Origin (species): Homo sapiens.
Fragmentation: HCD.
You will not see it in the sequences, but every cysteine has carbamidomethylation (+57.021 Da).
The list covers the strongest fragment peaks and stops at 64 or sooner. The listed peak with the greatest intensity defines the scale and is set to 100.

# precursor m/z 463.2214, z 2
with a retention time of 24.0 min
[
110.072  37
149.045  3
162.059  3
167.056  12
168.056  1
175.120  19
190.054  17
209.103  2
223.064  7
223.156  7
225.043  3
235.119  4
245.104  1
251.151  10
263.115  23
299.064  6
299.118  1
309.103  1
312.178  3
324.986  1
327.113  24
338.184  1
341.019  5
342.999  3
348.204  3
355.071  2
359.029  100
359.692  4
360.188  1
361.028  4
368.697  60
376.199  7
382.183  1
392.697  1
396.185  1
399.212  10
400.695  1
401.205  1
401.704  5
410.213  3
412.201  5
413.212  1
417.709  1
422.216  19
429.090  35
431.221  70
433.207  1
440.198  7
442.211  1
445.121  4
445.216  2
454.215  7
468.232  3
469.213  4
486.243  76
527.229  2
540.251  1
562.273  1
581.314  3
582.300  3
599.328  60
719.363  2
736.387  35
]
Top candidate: [Acetyl]-M[Oxidation]HLSSHR
Conf.: high, 99%
Error: +5.0 ppm
Matched intensity: 68%
Protein match: tRNA (34-2'-O)-methyltransferase regulator WDR6 (WDR6, Q9NNW5)
Protein positions: 833-839
Taxon: Homo sapiens
Measured neutral mass: 924.428 Da
Fragment ions: 175.120: y1, 312.178: y2, 399.212: y3, 486.243: y4, 599.328: y5, 736.387: y6, 368.697: y6(2+), 190.054: b1, 327.113: b2, 440.198: b3, 527.229: b4, 382.183: y3-NH3, 468.232: y4-H2O, 469.213: y4-NH3, 581.314: y5-H2O, 582.300: y5-NH3, 719.363: y6-NH3, 359.692: y6-H2O(2+), 360.188: y6-NH3(2+), 263.115: b2-CH4SO, 309.103: b2-H2O, 376.199: b3-CH4SO, 162.059: a1, 299.118: a2, 412.201: a3, 431.221: p-CH4SO(2+), 454.215: p-H2O(2+), 223.156: HL-CO internal, 251.151: HL internal, 338.184: HLS internal, 110.072: imm H